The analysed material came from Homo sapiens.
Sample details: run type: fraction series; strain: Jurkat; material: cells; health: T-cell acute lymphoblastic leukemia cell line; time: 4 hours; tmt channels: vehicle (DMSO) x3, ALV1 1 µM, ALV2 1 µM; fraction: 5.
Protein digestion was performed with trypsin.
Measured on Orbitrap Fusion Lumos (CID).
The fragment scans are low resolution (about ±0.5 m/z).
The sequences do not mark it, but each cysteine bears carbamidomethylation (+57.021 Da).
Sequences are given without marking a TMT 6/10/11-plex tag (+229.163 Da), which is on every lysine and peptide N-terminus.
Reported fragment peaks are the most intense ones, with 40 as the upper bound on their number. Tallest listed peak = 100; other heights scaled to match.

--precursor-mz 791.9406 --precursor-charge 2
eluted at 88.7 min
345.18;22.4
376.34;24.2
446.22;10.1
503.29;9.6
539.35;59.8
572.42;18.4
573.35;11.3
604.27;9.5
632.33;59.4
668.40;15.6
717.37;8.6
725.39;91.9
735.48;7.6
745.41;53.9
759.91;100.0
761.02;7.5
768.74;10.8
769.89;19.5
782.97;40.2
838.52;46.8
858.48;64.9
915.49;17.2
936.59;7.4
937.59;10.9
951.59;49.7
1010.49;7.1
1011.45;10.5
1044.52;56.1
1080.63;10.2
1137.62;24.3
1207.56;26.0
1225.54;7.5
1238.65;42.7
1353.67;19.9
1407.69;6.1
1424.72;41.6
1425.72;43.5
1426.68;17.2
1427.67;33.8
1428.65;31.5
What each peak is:
| m/z | ion |
|---|---|
| 376.34 | y1 |
| 539.35 | y2 |
| 668.40 | y3 |
| 725.39 | y4 |
| 838.52 | y5 |
| 951.59 | y6 |
| 1080.63 | y7 |
| 1137.62 | y8 |
| 1238.65 | y9 |
| 345.18 | b1 |
| 446.22 | b2 |
| 503.29 | b3 |
| 632.33 | b4 |
| 745.41 | b5 |
| 858.48 | b6 |
| 915.49 | b7 |
| 1044.52 | b8 |
| 1207.56 | b9 |
| 604.27 | a4 |
| 717.37 | a5 |
| 782.97 | parent-H2O 2+ |
ID: DTGELLGEYK - confident
Elemental formula: C65[13C]8H117N13[15N]2O23 | Calculated mass: 1581.8656 Da | Species: Homo sapiens | Measured neutral mass: 1581.867 Da